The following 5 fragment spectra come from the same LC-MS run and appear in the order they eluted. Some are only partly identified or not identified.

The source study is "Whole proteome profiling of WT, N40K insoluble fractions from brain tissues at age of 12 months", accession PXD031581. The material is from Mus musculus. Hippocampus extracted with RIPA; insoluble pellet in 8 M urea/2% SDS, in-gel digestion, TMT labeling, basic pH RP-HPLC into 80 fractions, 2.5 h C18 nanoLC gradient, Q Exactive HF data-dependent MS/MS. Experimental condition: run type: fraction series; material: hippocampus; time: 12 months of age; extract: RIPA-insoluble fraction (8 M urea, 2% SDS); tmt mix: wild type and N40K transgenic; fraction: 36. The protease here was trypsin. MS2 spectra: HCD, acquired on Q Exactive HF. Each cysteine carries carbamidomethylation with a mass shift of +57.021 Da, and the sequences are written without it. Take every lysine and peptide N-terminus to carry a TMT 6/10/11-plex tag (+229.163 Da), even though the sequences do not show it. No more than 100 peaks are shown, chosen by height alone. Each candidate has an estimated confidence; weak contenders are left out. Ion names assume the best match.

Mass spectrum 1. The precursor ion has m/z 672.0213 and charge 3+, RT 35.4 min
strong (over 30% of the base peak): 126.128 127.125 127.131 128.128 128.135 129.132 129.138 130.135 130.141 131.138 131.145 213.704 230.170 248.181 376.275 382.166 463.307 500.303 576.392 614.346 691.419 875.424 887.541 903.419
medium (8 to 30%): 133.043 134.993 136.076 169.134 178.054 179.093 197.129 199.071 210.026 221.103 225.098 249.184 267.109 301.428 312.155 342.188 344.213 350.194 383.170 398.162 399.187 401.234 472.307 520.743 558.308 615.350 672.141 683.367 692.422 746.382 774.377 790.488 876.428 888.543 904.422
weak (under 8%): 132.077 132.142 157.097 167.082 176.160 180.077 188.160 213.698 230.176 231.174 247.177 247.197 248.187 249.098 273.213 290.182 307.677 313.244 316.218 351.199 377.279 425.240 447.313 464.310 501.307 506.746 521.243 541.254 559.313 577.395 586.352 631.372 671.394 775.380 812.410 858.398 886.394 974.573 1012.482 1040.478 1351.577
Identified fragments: 376.275 y1 +K | 463.307 y2 +S | 576.392 y3 +L | 691.419 y4 +D | 790.488 y5 +V | 887.541 y6 +P | 974.573 y7 +S | 344.213 b1 +N | 401.234 b2 +G | 500.303 b3 +V | 614.346 b4 +N | 774.377 b5 +C | 903.419 b6 +E | 1040.478 b7 +H | 520.743 b7++ | 886.394 b6-NH3 | 316.218 a1 | 472.307 a3 | 586.352 a4 | 746.382 a5 | 875.424 a6 | 1012.482 a7 | 312.155 internal-PVD | 399.187 internal-SPVD | 425.240 internal-PVDL | 133.043 imm C(cam) | 230.170 tag ion | 126.128 reporter | 127.125 reporter | 127.131 reporter | 128.128 reporter | 128.135 reporter | 129.132 reporter | 129.138 reporter | 130.135 reporter | 130.141 reporter | 131.138 reporter | 131.145 reporter | 132.142 reporter iso1 | 231.174 tag ion iso1 | 377.279 y1 iso1 | 464.310 y2 iso1 | 501.307 b3 iso1 | 521.243 b7++ iso1 | 577.395 y3 iso1 | 615.350 b4 iso1 | 692.422 y4 iso1 | 775.380 b5 iso1 | 876.428 a6 iso1 | 888.543 y6 iso1 | 904.422 b6 iso1
Candidates, best first:
1) NGVNCEHSPVDLSK [0.99]
Cleavages seen: 13 of 13; Organism: Mus musculus; Observed mass: 2013.042 Da; Order taken from the database: none

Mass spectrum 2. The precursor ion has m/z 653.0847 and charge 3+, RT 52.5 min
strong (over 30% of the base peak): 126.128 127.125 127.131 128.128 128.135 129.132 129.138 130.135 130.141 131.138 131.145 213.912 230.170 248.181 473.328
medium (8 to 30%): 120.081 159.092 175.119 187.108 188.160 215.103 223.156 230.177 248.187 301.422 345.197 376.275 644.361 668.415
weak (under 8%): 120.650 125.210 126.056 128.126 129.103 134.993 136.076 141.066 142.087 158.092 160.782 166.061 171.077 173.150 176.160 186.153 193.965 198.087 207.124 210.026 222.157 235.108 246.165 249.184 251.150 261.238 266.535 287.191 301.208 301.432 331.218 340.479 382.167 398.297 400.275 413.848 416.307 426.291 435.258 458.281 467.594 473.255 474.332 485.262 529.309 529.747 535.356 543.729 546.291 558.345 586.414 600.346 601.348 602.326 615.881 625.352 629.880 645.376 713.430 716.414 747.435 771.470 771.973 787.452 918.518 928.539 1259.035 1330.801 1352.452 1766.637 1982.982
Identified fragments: 376.275 y1 +K | 473.328 y2 +P | 586.414 y3 +I | 331.218 b1 +T | 558.345 b3 +LN | 645.376 b4 +S | 716.414 b5 +A | 787.452 b6 +A | 629.880 b8++ +NK | 426.291 b2-H2O | 416.307 a2 | 230.170 tag ion | 126.128 reporter | 127.125 reporter | 127.131 reporter | 128.126 reporter | 128.128 reporter | 128.135 reporter | 129.132 reporter | 129.138 reporter | 130.135 reporter | 130.141 reporter | 131.138 reporter | 131.145 reporter | 474.332 y2 iso1
Candidates, best first:
1) TLNSAANKLIPK [0.90]
Cleavages seen: 9 of 11; Organism: Mus musculus; Observed mass: 1956.232 Da; Order taken from the database: L2-N3, N7-K8

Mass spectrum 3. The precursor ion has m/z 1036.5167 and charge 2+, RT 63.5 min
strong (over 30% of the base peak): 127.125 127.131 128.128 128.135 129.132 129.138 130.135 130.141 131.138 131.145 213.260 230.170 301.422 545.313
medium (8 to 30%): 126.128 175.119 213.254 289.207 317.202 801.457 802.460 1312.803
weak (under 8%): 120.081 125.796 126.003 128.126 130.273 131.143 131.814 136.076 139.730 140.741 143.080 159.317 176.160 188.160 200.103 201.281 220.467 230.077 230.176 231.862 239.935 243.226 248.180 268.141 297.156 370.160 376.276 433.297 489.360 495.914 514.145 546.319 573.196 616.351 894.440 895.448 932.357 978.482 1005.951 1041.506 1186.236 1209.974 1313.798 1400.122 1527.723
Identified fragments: no assignments
Candidates, best first: no reliable match
Observed mass: 2071.019 Da

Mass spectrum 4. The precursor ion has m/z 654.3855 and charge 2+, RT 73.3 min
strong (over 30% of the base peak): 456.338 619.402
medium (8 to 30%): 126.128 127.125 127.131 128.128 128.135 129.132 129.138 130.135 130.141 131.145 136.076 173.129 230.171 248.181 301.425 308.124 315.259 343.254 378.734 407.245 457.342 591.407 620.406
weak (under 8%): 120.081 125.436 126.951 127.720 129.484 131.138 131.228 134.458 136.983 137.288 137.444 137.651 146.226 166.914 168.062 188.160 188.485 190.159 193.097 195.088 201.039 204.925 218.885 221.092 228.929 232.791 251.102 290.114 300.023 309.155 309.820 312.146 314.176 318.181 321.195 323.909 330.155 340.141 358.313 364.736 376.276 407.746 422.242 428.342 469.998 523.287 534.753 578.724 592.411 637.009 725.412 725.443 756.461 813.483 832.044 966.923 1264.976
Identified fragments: no assignments
Candidates, best first: none found
Observed mass: 1306.756 Da

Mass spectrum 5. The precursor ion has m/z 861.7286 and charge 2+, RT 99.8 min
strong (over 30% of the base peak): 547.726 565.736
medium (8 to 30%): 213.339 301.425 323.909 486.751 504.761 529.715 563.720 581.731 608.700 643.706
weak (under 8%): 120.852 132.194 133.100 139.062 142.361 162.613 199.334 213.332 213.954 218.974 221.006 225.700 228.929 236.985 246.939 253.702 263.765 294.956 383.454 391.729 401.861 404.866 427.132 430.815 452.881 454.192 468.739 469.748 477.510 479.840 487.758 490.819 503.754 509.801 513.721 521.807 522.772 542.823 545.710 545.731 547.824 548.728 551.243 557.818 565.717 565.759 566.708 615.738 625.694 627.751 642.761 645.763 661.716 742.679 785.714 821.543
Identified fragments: no assignments
Candidates, best first: unknown
Observed mass: 1721.443 Da